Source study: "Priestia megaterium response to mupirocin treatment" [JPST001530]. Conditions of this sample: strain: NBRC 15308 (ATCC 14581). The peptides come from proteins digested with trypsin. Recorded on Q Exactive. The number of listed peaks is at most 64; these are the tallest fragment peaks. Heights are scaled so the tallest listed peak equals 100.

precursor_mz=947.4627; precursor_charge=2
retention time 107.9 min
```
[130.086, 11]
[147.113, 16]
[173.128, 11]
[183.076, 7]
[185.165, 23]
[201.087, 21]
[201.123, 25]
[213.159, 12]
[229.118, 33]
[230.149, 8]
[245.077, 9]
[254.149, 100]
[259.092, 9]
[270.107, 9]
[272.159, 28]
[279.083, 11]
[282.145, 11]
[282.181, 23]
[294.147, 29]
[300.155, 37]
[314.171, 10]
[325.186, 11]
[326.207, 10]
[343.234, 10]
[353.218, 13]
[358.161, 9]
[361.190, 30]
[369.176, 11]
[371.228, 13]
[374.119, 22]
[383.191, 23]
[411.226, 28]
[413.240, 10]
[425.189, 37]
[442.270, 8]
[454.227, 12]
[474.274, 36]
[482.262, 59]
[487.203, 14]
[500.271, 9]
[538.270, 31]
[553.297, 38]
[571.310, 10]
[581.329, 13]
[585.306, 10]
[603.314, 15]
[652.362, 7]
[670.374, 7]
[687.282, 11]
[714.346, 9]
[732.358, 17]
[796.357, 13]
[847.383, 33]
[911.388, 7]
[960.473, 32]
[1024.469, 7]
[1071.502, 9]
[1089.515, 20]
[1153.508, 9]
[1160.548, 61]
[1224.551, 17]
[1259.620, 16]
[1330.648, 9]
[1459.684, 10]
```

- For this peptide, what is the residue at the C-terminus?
  It is lysine (K).

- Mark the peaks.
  {"y1 +K": 147.113, "y2 +M[Oxidation]": 294.147, "y3 +M": 425.189, "y4 +L": 538.270, "y6 +EE": 796.357, "y7 +D": 911.388, "y8 +L": 1024.469, "y9 +E": 1153.508, "y10 +A": 1224.551, "b3 +ASL": 272.159, "b4 +V": 371.228, "b5 +E": 500.271, "b6 +A": 571.310, "b7 +V": 670.374, "y1-NH3": 130.086, "y2-CH4SO": 230.149, "y3-CH4SO": 361.190, "y4-CH4SO": 474.274, "y5-CH4SO": 603.314, "y6-CH4SO": 732.358, "y7-CH4SO": 847.383, "y8-CH4SO": 960.473, "y9-CH4SO": 1089.515, "y10-CH4SO": 1160.548, "y11-CH4SO": 1259.620, "y12-CH4SO": 1330.648, "b3-H2O": 254.149, "b4-H2O": 353.218, "b5-H2O": 482.262, "b6-H2O": 553.297, "b7-H2O": 652.362, "a4": 343.234, "internal VEA-H2O": 282.145, "internal VEA": 300.155, "internal AEL": 314.171, "internal ELD": 358.161, "internal DEE": 374.119, "internal LVEA": 413.240, "internal ELDE": 487.203}

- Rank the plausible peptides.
  ASLVEAVAELDEELMM[Oxidation]K (0.95)

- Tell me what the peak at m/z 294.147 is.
  The ion at m/z 294.147 is y2, corresponding to the last 2 residues (MK), charge 1+.

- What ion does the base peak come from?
  The ion observed at m/z 254.149 is b3-H2O. It represents the first 3 residues (ASL), charge 1+ after loss of water.

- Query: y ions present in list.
  y1, y2, y3, y4, y6, y7, y8, y9 and y10.

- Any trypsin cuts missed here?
  Missed cleavages: none.